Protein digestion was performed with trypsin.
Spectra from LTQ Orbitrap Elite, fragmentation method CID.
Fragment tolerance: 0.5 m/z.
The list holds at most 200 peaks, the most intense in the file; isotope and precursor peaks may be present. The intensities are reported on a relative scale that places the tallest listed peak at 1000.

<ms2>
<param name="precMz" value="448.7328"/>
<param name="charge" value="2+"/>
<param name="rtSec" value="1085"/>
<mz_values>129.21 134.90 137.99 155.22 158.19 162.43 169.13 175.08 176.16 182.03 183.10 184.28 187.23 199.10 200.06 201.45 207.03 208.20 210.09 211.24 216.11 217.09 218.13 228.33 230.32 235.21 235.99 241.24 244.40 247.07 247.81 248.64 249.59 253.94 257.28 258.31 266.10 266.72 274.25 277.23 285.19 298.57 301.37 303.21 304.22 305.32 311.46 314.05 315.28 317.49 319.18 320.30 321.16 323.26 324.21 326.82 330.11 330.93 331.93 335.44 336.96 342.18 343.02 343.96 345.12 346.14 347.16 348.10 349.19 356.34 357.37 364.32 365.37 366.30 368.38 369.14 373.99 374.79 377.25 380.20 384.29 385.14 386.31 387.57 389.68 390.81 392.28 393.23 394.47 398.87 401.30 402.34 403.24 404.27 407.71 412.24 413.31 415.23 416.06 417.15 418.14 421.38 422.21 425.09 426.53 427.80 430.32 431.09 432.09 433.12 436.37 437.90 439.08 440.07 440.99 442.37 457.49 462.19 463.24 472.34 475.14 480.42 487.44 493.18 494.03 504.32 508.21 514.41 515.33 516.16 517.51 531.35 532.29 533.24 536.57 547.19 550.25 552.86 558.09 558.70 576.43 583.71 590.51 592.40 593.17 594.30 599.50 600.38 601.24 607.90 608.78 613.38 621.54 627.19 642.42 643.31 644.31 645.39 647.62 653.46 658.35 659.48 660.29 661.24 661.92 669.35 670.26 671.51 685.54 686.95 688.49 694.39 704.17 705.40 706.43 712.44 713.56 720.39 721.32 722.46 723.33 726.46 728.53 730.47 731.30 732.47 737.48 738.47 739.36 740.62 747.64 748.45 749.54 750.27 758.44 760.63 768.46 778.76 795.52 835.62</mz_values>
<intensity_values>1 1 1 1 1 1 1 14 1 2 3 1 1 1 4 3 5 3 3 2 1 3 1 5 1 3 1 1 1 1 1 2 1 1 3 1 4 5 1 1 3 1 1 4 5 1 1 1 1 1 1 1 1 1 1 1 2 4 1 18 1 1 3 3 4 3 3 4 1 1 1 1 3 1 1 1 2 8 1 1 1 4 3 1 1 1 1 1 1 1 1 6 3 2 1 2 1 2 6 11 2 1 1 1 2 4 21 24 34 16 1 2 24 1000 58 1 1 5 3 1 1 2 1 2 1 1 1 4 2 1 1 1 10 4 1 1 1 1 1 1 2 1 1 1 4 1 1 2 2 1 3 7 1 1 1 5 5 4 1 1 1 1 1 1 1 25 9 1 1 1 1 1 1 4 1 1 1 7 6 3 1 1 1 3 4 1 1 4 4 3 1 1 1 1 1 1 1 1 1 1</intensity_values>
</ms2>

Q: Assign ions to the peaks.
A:
y5 669.35
precursor-H2O²⁺ 440.07
y5+i 670.26

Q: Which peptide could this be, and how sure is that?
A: QVHDIER
Assignment confidence: 90%
Also possible: nothing close